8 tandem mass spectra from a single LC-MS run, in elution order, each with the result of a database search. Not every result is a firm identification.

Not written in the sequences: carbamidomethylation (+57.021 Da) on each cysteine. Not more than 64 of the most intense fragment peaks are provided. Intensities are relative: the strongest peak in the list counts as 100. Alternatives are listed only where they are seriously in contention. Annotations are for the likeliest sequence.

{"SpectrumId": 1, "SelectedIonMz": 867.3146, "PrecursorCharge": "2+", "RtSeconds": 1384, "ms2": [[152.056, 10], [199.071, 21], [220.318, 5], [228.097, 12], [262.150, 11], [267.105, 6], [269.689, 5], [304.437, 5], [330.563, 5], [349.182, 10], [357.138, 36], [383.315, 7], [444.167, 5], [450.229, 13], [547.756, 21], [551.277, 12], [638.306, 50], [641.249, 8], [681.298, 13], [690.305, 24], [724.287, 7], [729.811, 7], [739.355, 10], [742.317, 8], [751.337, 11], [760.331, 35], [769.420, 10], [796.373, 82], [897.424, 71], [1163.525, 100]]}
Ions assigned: y2 +SR 262.150, y3 +S 349.182, y4 +T 450.229, y5 +T 551.277, y6 +S 638.306, y7 +T 739.355, y8 +G 796.373, y9 +T 897.424, y11-H3PO4 2+ 547.756, b3-H3PO4 228.097, b4-H3PO4 357.138, b5-H3PO4 444.167
Proposed peptide: TGS(ph)ESS(ph)QTGTSTTSSR
ID confidence: 65%
Not ruled out: T(ph)GSESS(ph)QTGTSTTSSR (15%); TGSES(ph)S(ph)QTGTSTTSSR (10%); TGS(ph)ES(ph)SQTGTSTTSSR (5%)
Protein: Eukaryotic translation initiation factor 4B (EIF4B, P23588)
Organism: Homo sapiens
Neutral mass: 1732.615 Da

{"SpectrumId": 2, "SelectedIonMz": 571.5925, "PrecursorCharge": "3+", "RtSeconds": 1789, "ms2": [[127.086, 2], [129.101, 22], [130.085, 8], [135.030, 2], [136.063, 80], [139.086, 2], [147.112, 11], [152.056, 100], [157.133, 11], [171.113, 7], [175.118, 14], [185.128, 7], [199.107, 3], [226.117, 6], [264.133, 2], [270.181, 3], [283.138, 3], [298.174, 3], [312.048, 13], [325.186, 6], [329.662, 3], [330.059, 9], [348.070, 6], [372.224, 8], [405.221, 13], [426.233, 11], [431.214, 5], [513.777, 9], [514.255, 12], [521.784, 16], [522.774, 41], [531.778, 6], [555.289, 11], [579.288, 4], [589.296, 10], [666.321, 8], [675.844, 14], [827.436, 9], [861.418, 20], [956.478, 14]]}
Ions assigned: y1 +K 147.112, y3 +PQ 372.224, b2 +TP 199.107, b3 +V 298.174, b4 +Q 426.233, b5 +Y 589.296, y1-H2O 129.101, y1-NH3 130.085, y5-H3PO4 555.289, a2 171.113, a3 270.181
Proposed peptide: TPVQYSQQQNS(ph)PQK
ID confidence: 90%
Precursor error: -0.6 ppm
Share of listed intensity explained: 18%
Cleavages seen: 6 of 13
Protein: Proliferation marker protein Ki-67 (MKI67, P46013)
Organism: Homo sapiens
Neutral mass: 1711.756 Da

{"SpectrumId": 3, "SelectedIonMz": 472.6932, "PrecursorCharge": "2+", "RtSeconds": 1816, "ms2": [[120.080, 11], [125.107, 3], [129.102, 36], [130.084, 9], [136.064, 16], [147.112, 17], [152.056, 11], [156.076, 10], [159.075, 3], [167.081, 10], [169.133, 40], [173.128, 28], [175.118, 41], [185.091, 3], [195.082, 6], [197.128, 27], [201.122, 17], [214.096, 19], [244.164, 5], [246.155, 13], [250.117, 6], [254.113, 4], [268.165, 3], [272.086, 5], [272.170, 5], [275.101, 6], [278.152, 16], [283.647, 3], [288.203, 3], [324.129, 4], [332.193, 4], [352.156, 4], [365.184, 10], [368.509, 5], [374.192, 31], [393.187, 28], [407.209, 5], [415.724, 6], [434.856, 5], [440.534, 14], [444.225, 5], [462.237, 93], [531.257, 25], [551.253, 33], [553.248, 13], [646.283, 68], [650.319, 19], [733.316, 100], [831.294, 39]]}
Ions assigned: y1 +K 147.112, y2 +M 278.152, y3 +S 365.184, y4 +P 462.237, y7 +SDS(ph) 831.294, b2 +LS 201.122, y1-H2O 129.102, y1-NH3 130.084, y4-H2O 444.225, y5-H3PO4 531.257, y6-H3PO4 646.283, y7-H3PO4 733.316, a2 173.128, internal PS-H2O 167.081, internal PS 185.091
Proposed peptide: LSDS(ph)PSMK
ID confidence: 99%
Precursor error: -0.4 ppm
Share of listed intensity explained: 54%
Cleavages seen: 6 of 7
Protein: Polymerase delta-interacting protein 3 (POLDIP3, Q9BY77)
Organism: Homo sapiens
Neutral mass: 943.372 Da

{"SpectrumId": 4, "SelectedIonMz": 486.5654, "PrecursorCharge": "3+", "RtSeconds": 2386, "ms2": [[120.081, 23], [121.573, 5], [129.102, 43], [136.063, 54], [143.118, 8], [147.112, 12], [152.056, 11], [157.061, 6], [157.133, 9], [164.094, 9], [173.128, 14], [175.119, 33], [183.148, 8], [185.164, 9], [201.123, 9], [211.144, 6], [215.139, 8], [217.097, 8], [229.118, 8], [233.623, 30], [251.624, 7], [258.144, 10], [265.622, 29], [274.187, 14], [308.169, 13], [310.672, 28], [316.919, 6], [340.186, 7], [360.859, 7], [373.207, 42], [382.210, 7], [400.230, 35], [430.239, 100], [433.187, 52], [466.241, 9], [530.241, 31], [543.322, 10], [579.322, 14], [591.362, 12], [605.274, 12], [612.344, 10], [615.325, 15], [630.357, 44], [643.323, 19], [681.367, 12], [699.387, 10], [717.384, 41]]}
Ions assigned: y1 +R 175.119, y2 +V 274.187, b3 +M(ox)RE 433.187, b3 2+ 217.097, b4 +P 530.241, b4 2+ 265.622, b5 +L 643.323, y4-H3PO4 430.239, y5-H3PO4 543.322, y6-H3PO4 630.357, y7-H3PO4 717.384, b4-CH4SO 466.241, b5-CH4SO 579.322, a5 615.325, internal LS-CO 173.128, internal PL-CO 183.148, internal LS 201.123, internal PL 211.144, internal EPL 340.186
Proposed peptide: M(ox)REPLSSISS(ph)VR
ID confidence: 65%
Not ruled out: M(ox)REPLSSIS(ph)SVR (30%)
Protein: Sphingosine 1-phosphate receptor 4 (S1PR4, O95977)
Organism: Homo sapiens
Neutral mass: 1456.674 Da

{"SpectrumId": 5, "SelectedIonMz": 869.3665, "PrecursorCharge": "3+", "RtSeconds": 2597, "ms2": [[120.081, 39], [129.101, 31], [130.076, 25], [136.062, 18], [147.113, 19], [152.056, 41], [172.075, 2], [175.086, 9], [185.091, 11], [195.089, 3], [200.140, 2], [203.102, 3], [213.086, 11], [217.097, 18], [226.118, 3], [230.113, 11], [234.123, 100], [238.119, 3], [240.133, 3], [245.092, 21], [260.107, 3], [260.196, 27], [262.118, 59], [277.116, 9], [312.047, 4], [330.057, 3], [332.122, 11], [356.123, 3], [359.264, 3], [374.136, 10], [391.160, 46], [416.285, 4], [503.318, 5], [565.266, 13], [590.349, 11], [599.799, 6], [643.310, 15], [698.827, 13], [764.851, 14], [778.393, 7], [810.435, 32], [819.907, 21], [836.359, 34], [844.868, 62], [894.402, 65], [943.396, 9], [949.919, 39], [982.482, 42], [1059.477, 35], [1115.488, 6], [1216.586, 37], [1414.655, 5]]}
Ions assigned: y1 +K 147.113, y2 +I 260.196, y3 +V 359.264, y4 +G 416.285, y5 +S 503.318, y6 +S 590.349, y8 +GY 810.435, y10 +GD 982.482, y12 +PH 1216.586, y17 2+ 943.396, b2 +NF 262.118, b3 +E 391.160, y1-H2O 129.101, y12-H2O 2+ 599.799, y13-H3PO4 2+ 643.310, y14-H3PO4 1414.655, y15-H3PO4 2+ 764.851, y16-H3PO4 2+ 844.868, y17-H3PO4 2+ 894.402, y20-H3PO4 2+ 1059.477, b2-NH3 245.092, b3-NH3 374.136, a2 234.123, internal TT-H2O 185.091, internal HG 195.089, internal TT 203.102, internal TQ 230.113, internal VC 260.107, internal FE 277.116, F immonium 120.081
Proposed peptide: NFETTQVCNES(ph)PHGDGYSSGVIK
ID confidence: 99%
Precursor error: -0.6 ppm
Share of listed intensity explained: 72%
Cleavages seen: 12 of 22
Protein: Uncharacterized protein KIAA0232 (KIAA0232, Q92628)
Organism: Homo sapiens
Neutral mass: 2605.078 Da

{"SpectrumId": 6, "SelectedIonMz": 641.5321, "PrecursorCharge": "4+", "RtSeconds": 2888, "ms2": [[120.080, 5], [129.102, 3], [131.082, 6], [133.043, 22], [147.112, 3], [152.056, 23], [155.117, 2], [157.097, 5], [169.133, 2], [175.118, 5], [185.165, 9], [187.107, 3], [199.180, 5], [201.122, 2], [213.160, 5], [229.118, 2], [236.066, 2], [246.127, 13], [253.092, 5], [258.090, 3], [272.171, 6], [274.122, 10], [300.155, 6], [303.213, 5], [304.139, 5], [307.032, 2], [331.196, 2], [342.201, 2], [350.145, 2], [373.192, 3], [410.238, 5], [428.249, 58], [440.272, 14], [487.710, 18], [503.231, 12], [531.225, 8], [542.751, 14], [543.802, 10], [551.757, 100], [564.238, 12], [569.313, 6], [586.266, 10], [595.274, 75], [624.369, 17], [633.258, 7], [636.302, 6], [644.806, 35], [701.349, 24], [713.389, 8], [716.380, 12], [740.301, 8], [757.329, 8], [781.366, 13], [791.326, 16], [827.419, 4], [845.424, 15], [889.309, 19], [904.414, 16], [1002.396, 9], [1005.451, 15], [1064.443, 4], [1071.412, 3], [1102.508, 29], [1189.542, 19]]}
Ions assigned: y1 +K 147.112, y2 +R 303.213, y3 +H 440.272, y4 +E 569.313, y5 +F 716.380, y6 +E 845.424, y7 +C 1005.451, y7 2+ 503.231, y8 +P 1102.508, y8 2+ 551.757, y9 +S 1189.542, y9 2+ 595.274, y10 2+ +V 644.806, y11 2+ +L 701.349, y12 2+ +C 781.366, b8 889.309, b9 +L 1002.396, y1-H2O 129.102, y6-H2O 827.419, y8-H2O 2+ 542.751, y9-H2O 2+ 586.266, b8-H3PO4 791.326, b9-H3PO4 904.414, b10-H3PO4 1064.443, a2 131.082, internal LV-CO 185.165, internal VS 187.107, internal DL-CO 201.122, internal LV 213.160, internal DL 229.118, internal LC-CO 246.127, internal HD 253.092, internal PC 258.090, internal LC 274.122, internal PHD 350.145, internal CLV 373.192, internal PHDVD 564.238, F immonium 120.080, C(cam) immonium 133.043
Proposed peptide: SAS(ph)PHDVDLCLVSPCEFEHRK
ID confidence: 65%
Not ruled out: S(ph)ASPHDVDLCLVSPCEFEHRK (35%)
Protein: Microtubule-associated protein 1S (MAP1S, Q66K74)
Organism: Homo sapiens
Neutral mass: 2562.099 Da

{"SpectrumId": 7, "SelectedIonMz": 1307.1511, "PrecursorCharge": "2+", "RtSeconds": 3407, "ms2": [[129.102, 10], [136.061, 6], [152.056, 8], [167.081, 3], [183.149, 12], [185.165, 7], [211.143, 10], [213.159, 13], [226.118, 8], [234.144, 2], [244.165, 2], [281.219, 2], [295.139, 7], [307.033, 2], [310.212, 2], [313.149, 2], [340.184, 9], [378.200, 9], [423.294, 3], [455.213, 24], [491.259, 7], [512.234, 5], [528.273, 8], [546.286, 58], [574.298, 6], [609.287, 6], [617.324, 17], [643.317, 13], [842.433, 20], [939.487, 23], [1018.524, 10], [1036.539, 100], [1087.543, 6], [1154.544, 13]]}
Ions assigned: y2 +SK 234.144, y4 +GS 378.200, y6 +PA 546.286, y7 +A 617.324, y9 +PQ 842.433, y10 +P 939.487, y11 +P 1036.539, b2 +VL 213.159, b4 +IP 423.294, y1-H2O 129.102, y6-H2O 528.273, y11-H2O 1018.524, a2 185.165, internal IP-CO 183.149, internal IP 211.143, internal PQ 226.118, internal PAGS 313.149, internal PLE 340.184, internal PLED 455.213, internal PPPQA 491.259, internal PLEDG 512.234, internal PPPPAN 574.298, internal PLEDGP 609.287
Proposed peptide: VLIPLEDGPPPPANS(ph)PPPQAPAGSSK
ID confidence: 90%
Precursor error: -0.4 ppm
Share of listed intensity explained: 85%
Cleavages seen: 9 of 25
Protein: Ras-related protein Rab-44 (RAB44, Q7Z6P3)
Organism: Homo sapiens
Neutral mass: 2612.288 Da

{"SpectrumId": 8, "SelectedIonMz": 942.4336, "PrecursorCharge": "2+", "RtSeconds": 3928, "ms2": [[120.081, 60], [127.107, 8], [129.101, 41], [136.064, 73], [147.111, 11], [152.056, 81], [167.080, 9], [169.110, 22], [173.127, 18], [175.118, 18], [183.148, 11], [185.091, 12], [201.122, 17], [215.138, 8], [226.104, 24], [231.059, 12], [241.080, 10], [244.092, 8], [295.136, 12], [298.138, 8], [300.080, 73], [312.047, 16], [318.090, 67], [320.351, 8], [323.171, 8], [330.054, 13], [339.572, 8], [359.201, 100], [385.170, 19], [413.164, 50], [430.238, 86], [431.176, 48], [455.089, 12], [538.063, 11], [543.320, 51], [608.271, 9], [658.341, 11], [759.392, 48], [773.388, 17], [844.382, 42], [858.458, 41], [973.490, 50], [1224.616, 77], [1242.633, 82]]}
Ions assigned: y1 +R 175.118, y3 +PS 359.201, y4 +A 430.238, y5 +I 543.320, y6 +D 658.341, y7 +T 759.392, y8 +V 858.458, y9 +D 973.490, b2 +DD 231.059, b3 +S 318.090, b4 +I 431.176, y12-H3PO4 1242.633, b3-H2O 300.080, b4-H2O 413.164, internal PS-H2O 167.080, internal SI-CO 173.127, internal PS 185.091, internal SI 201.122
Proposed peptide: DDSIIS(ph)SLDVTDIAPSR
ID confidence: 60%
Not ruled out: DDSIISS(ph)LDVTDIAPSR (35%)
Protein: DNA repair protein XRCC4 (XRCC4, Q13426)
Organism: Homo sapiens
Neutral mass: 1882.853 Da

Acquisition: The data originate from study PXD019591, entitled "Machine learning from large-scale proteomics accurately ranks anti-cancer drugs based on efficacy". The origin of the sample is Homo sapiens. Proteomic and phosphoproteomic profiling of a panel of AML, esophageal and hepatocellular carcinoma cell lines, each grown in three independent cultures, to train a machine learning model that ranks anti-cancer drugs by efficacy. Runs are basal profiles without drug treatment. Protease: trypsin. Acquisition instrument: Q Exactive Plus.